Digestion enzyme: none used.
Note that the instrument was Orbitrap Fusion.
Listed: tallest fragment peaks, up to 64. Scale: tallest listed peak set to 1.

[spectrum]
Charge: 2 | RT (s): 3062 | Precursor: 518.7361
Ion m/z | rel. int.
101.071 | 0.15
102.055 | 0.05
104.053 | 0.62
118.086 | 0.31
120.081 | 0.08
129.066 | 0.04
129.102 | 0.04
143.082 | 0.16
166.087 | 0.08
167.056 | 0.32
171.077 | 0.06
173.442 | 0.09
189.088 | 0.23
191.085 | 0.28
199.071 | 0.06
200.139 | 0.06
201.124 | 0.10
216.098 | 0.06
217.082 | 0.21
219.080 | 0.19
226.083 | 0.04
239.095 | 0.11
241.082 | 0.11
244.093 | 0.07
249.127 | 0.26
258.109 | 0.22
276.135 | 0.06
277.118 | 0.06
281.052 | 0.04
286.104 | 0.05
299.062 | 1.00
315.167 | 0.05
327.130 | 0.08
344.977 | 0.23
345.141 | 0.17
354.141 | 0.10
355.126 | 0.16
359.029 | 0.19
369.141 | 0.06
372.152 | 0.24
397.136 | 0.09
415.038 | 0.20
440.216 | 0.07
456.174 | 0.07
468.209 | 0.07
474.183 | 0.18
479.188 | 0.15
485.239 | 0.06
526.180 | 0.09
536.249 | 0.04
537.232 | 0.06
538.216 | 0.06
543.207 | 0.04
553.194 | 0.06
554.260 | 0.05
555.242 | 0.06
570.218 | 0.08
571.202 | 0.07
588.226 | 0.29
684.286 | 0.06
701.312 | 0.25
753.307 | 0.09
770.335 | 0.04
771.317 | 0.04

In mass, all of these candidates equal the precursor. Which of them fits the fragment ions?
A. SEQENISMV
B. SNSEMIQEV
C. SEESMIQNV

Answer A: SEQENISMV. Looking at matched b and y ions, we get 7 for A, 1 for B and 2 for C.

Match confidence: almost certain
Ion assignments: 101.07: Q immonium, 102.06: E immonium, 104.05: M immonium, 118.09: y1, 189.09: a2, 199.07: b2-H2O, 217.08: b2, 249.13: y2, 315.17: internal NIS, 327.13: b3-H2O, 345.14: b3, 354.14: internal QEN-H2O, 372.15: internal QEN, 456.17: b4-H2O, 474.18: b4, 485.24: internal QENI, 570.22: b5-H2O, 571.20: b5-NH3, 588.23: b5, 684.29: b6-NH3, 701.31: b6, 770.34: b7-H2O, 771.32: b7-NH3